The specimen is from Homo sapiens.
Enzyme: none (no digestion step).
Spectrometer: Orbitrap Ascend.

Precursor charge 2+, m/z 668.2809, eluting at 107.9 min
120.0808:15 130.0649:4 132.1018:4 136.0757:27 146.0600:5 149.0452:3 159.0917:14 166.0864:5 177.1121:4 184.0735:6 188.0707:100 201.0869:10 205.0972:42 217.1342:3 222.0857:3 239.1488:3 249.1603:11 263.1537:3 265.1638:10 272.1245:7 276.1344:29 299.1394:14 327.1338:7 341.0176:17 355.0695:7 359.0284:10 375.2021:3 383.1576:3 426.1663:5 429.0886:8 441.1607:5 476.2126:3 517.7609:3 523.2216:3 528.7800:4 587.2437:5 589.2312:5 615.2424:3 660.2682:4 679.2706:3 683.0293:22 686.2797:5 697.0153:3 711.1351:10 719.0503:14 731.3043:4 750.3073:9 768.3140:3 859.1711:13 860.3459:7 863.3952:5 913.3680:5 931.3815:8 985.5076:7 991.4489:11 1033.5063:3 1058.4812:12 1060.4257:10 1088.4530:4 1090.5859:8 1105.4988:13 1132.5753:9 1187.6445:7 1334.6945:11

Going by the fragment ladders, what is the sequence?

The precursor has m/z 668.2809 and charge 2+, which gives a neutral mass of 1334.547 Da.

Reading from the C-terminal end, the y series starts at water plus a proton (19.018):
y1 205.0972: +186.0794 = W
y2 276.1344: +71.0372 = A
y4 476.2126: +200.0782 = a mass that would fit A + E, or C + P
Beyond the last y ion, up to the whole peptide (MH+): 859.34 = a gap of unknown composition

In the b series, reading runs from the N-terminus and begins at a proton (1.007):
b2 327.1338: +326.1265 = maybe Y + Y
b4 589.2312: +262.0974 = a mass that would fit D + F, or M + M
b5 660.2682: +71.0370 = A
b6 731.3043: +71.0361 = A
b7 860.3459: +129.0416 = E
b8 931.3815: +71.0356 = A
b9 1060.4257: +129.0442 = E
Remainder from the last b ion to MH+ minus water: 257.12 = a mass that would fit A + W, or E + K, or E + Q

Partial sequence: (326.1265 Da)(262.0974 Da)AAEAEAW.

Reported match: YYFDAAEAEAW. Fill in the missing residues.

Gap 326.1265 -> YY (326.127)
Gap 262.0974 -> FD (262.095)
The peptide's calculated mass is 1334.546 Da.

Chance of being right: 99%
Annotated peaks: y1 at 205.0972 | y2 at 276.1344 | y4 at 476.2126 | b2 at 327.1338 | b4 at 589.2312 | b5 at 660.2682 | b6 at 731.3043 | b7 at 860.3459 | b8 at 931.3815 | b9 at 1060.4257 | y5-H2O at 587.2437 | b8-H2O at 913.3680 | a2 at 299.1394 | int. AAE at 272.1245 | int. YFD at 426.1663 | F immonium at 120.0808 | Y immonium at 136.0757 | W immonium at 159.0917